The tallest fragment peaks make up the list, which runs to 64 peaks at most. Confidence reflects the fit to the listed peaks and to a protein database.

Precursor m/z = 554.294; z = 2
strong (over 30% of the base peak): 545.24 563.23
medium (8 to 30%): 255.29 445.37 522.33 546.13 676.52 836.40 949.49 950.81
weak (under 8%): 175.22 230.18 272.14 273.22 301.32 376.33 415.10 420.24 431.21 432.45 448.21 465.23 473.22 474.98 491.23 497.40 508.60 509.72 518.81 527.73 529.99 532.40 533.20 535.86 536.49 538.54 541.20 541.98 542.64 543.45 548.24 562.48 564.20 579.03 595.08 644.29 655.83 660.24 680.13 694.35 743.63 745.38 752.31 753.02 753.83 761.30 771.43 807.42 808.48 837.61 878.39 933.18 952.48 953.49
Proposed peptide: [+229.1629]-AFDLC[+57.0215]PR (near certain)
Molecular formula: C46[13C]4H79N12[15N]O13S | Calculated mass: 1106.5746 Da | Intensity explained: 32% | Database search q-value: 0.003 | Species: Paratrimastix pyriformis | Observed mass: 1106.573 Da
Explained peaks: 272.14 is y2+, 660.24 is y5+, 807.42 is y6+, 301.32 is b1+, 448.21 is b2+, 563.23 is b3+, 676.52 is b4+, 836.40 is b5+, 415.10 is y3-NH3+, 564.20 is b3+ isotope

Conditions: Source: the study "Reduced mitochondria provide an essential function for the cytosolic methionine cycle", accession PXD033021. Taxonomy: Paratrimastix pyriformis. Experimental condition: material: cells; tmt channels: differential centrifugation subcellular fractions (LOPIT). Digestion was done with trypsin. For these measurements the instrument was Orbitrap Fusion and fragmentation was done by CID. Fragment m/z values are accurate only to about 0.5.